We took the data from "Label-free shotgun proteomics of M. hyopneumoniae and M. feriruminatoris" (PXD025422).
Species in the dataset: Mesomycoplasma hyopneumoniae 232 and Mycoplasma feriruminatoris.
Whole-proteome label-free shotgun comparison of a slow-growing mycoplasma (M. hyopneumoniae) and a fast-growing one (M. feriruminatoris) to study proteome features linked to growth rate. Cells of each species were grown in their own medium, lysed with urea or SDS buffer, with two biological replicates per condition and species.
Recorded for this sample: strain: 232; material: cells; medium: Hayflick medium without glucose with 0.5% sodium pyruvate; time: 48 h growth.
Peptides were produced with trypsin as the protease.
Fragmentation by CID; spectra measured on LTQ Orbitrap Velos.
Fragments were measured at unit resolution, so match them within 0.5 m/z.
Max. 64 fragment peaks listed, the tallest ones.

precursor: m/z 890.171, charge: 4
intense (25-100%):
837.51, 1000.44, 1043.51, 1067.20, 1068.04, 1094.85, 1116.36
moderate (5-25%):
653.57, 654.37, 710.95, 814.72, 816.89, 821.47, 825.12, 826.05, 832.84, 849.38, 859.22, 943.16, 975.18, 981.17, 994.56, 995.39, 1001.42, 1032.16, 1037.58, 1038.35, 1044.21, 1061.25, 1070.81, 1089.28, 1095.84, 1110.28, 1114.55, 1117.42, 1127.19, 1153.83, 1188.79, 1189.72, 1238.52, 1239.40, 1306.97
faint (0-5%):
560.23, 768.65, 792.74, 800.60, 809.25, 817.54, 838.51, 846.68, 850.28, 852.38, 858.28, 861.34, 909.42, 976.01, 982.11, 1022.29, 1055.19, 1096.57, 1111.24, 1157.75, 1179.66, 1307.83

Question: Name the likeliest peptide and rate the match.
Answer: VLM[Oxidation]AEGDTIHVGQEIYHIDDGSRAETEVEEAK (98%)

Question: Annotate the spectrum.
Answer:
m/z 560.23: b(5)
m/z 653.57: y(12)++
m/z 710.95: y(13)++
m/z 943.16: y(25)+++
m/z 975.18: y(17)++
m/z 981.17: y(26)+++
m/z 1000.44: y(27)+++
m/z 1043.51: y(28)+++
m/z 1067.20: y(29)+++
m/z 1114.55: b(30)+++
m/z 1127.19: b(20)++
m/z 1153.83: y(31)+++
m/z 1188.79: y(21)++
m/z 1238.52: y(22)++

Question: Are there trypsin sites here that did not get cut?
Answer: It contains 1, located after R23.